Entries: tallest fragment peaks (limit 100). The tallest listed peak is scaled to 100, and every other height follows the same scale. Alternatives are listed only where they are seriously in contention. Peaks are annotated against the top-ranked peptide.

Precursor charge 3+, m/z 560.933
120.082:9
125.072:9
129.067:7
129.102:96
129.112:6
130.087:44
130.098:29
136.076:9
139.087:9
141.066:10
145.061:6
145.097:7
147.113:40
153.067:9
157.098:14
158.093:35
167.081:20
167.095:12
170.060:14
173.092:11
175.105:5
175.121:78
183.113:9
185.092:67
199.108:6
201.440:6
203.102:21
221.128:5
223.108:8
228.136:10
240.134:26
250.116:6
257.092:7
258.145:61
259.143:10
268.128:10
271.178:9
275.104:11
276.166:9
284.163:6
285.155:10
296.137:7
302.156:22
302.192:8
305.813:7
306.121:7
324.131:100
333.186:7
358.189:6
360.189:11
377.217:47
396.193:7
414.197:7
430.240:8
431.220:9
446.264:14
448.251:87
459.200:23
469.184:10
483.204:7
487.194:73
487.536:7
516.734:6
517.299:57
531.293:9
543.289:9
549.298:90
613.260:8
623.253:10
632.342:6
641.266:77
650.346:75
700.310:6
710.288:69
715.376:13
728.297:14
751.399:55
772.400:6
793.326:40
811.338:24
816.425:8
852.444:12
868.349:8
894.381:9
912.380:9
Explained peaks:
- 175.121: y1 +R
- 276.166: y2 +T
- 377.217: y3 +T
- 448.251: y4 +A
- 549.298: y5 +T
- 650.346: y6 +T
- 751.399: y7 +T
- 852.444: y8 +T
- 324.131: b2 +(cam)-EH
- 487.194: b3 +Y
- 641.266: b5 +PG
- 728.297: b6 +S
- 158.093: y1-NH3
- 259.143: y2-NH3
- 360.189: y3-NH3
- 430.240: y4-H2O
- 431.220: y4-NH3
- 531.293: y5-H2O
- 632.342: y6-H2O
- 306.121: b2-H2O
- 469.184: b3-H2O
- 623.253: b5-H2O
- 710.288: b6-H2O
- 811.338: b7-H2O
- 912.380: b8-H2O
- 296.137: a2
- 459.200: a3
- 700.310: a6
- 145.061: internal GS
- 145.097: internal TA-CO
- 173.092: internal TA
- 185.092: internal TT-H2O
- 203.102: internal TT
- 129.112: Imm-R
- 136.076: Imm-Y
Candidate: (cam)-EHYPGSTTTTTATTR (0.45) or EH(cam)YPGSTTTTTATTR (0.25) or E(cam)HYPGSTTTTTATTR (0.05)
Neutral mass: 1679.777 Da

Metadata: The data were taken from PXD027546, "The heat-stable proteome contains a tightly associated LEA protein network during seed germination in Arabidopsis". Sample: Arabidopsis thaliana. Conditions of this sample: strain: Col-0; genotype: wild type; extract: heat-stable protein fraction. Enzyme: trypsin. Acquisition details: instrument Q Exactive HF, fragmentation HCD.